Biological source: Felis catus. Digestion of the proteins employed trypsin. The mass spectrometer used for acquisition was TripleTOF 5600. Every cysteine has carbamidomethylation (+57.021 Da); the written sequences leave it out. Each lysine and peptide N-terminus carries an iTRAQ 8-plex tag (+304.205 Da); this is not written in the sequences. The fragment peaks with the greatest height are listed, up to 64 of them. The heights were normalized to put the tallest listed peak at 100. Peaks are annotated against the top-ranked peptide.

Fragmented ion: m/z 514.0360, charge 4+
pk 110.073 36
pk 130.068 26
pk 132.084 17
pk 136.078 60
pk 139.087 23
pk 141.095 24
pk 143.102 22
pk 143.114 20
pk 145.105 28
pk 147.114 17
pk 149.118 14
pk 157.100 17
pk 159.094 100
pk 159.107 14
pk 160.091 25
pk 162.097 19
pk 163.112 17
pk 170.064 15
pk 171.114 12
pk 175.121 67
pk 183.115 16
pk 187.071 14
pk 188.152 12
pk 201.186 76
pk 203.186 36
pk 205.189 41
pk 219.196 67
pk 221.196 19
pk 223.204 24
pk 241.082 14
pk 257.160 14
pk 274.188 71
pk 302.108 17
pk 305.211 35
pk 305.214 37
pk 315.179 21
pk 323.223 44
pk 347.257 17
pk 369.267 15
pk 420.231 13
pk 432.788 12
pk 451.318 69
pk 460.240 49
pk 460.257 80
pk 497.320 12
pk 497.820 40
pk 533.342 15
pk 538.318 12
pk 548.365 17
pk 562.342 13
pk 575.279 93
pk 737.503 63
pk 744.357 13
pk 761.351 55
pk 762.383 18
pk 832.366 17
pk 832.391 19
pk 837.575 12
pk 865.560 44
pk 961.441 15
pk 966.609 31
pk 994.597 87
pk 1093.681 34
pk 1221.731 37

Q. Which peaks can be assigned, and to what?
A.
159.094 imm(W)
175.121 y1
187.071 internal GE
257.160 y2-NH3
274.188 y2
305.211 intact tag
369.267 b1^2
460.257 y4
497.820 b3^2
575.279 y5
737.503 b1
761.351 y6
832.391 y7
837.575 a2
865.560 b2
966.609 a3
994.597 b3
1093.681 b4
1221.731 b5

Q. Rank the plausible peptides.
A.
* KQEVQAWDGEVR (secure)

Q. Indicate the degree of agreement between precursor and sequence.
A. From the calculated m/z, 514.0376, an error of -3.1 ppm follows.

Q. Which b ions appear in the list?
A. b1, b2, b3, b4 and b5.